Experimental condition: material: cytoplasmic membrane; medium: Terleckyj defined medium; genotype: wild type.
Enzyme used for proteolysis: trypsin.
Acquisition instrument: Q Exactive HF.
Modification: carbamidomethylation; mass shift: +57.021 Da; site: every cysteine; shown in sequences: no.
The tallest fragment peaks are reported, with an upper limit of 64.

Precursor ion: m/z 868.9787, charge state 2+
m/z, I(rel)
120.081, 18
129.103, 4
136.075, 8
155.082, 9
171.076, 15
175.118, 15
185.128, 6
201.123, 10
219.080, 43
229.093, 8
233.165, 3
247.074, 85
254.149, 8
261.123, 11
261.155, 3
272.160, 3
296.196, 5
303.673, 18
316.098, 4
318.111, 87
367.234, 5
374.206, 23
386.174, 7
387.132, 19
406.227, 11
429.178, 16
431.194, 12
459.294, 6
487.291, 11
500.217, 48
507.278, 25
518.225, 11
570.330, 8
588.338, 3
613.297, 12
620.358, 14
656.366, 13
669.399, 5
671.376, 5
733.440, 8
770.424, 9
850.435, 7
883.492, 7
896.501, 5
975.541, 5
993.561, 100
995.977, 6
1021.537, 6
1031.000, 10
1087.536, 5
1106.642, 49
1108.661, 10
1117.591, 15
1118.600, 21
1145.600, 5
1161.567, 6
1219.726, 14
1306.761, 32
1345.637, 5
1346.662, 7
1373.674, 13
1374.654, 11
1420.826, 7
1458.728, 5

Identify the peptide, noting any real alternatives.
DMALSILPYLLTTSAK
Posterior probability: 0.99

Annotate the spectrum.
406.227: y4 | 507.278: y5 | 620.358: y6 | 733.440: y7 | 896.501: y8 | 993.561: y9 | 1106.642: y10 | 1219.726: y11 | 1306.761: y12 | 247.074: b2 | 318.111: b3 | 431.194: b4 | 518.225: b5 | 1117.591: b10 | 129.103: y1-H2O | 201.123: y2-NH3 | 975.541: y9-H2O | 500.217: b5-H2O | 613.297: b6-H2O | 219.080: a2 | 185.128: AL internal | 254.149: ALS-H2O internal | 261.123: PY internal | 272.160: ALS internal | 374.206: LPY internal | 487.291: ILPY internal | 588.338: PYLLT internal | 136.075: Imm-Y | 1118.600: b10 isotope

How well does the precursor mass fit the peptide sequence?
The deviation from the calculated m/z of 868.9788 is -0.1 ppm.

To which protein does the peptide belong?
Threonine synthase (IGS65_007990, A0AAX1K1Z2), residues 113 to 128.